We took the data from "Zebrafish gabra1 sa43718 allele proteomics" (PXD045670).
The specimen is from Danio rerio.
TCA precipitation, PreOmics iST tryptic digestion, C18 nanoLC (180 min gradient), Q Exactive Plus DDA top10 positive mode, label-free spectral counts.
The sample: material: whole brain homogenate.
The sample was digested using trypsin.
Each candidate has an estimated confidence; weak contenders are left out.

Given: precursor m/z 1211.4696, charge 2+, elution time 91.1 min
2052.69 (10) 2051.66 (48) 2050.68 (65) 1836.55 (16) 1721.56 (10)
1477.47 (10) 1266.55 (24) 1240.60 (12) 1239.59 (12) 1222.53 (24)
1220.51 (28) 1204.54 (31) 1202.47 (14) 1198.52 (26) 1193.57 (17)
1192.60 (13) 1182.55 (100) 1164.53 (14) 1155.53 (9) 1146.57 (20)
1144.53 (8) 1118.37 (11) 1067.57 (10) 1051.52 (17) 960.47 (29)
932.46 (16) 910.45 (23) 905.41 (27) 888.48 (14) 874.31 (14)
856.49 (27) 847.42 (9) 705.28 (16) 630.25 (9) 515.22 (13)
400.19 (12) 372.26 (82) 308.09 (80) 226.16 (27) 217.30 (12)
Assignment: RGADDDEDEDEDDEDDVDPKK [good]
Modified residues: none; Precursor error: +1.4 ppm; Explained intensity: 27%; Cleavages seen: 9 of 20; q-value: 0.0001; Source protein: Prothymosin alpha-B (ptmab, A5PLC8); Taxon: Danio rerio; Measured neutral mass: 2420.925 Da
Ions assigned: 372.26 = y(3) | 400.19 = b(4) | 515.22 = b(5) | 630.25 = b(6) | 874.31 = b(8) | 1118.37 = b(10) | 1477.47 = b(13) | 1721.56 = b(15) | 1836.55 = b(16) | 2050.68 = b(18) | 1202.47 = parent-H2O++